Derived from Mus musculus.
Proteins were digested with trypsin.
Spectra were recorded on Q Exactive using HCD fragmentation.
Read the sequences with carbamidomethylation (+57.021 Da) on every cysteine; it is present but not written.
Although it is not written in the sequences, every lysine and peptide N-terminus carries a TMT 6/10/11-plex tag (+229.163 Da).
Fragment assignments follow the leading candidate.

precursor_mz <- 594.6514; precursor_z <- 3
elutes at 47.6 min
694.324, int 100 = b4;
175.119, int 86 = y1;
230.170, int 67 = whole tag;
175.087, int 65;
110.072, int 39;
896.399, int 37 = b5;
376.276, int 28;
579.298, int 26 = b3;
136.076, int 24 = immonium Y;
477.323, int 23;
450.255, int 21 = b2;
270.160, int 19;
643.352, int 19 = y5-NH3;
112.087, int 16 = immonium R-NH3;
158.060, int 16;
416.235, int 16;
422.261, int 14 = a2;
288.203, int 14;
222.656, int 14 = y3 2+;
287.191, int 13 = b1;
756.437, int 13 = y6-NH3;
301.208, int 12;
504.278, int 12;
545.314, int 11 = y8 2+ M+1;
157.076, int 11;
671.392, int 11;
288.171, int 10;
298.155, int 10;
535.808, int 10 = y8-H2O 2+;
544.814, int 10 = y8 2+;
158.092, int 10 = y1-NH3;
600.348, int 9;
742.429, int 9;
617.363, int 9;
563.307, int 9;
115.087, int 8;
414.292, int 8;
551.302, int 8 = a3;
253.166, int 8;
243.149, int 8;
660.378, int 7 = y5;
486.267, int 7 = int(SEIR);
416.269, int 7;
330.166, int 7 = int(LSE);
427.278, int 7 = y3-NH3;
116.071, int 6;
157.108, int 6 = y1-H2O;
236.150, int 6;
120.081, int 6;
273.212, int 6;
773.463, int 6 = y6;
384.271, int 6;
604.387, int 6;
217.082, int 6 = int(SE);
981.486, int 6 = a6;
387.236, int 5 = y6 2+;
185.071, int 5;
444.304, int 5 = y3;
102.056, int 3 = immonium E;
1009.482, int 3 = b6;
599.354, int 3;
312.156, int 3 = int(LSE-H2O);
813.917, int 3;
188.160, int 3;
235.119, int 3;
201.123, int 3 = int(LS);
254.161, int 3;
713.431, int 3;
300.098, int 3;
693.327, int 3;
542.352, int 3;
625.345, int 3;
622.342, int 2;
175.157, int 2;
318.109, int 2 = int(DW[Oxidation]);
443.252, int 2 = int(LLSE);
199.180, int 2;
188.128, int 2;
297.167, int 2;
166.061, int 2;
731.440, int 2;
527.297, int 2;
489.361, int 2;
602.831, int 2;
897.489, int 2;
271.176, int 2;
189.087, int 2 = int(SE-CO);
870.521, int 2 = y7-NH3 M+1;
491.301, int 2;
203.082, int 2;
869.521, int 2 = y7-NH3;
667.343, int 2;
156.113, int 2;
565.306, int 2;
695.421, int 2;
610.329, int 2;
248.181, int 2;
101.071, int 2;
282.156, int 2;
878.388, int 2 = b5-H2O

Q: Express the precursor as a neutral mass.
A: Taking the proton mass 1.00728 off the m/z and then multiplying by 3 gives 1780.932 Da.

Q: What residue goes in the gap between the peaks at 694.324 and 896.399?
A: Spacing 202.075 -> tryptophan (W) with oxidation, residue mass 202.074.

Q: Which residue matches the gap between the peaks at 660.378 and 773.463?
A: The gap is 113.085, which matches leucine or isoleucine (L/I), residue mass 113.084.

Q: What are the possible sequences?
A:
1. GYEDW[Oxidation]LLSEIRR, 0.90

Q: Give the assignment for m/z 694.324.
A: It is b4 at m/z 694.324: the first 4 residues (GYED), charge 1+.

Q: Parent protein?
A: Alpha-actinin-3 (Actn3, O88990), residues 390 to 401.

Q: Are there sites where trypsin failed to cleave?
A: n = 1; after R11.